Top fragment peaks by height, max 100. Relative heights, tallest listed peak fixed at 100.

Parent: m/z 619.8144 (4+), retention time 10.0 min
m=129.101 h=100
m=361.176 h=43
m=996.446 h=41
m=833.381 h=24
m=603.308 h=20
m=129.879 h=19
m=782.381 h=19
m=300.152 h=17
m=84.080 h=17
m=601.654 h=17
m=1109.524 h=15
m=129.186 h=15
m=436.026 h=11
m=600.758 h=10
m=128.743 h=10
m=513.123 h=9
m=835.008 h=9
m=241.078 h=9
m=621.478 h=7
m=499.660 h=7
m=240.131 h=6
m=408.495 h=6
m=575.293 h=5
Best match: unknown

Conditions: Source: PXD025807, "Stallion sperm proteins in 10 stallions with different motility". The material is from Equus caballus. Sample details: material: spermatozoa; method: reversed-phase UHPLC, positive ESI, Q-TOF, auto MS/MS, label-free. The peptides result from digestion with trypsin. The method of fragmentation was CID.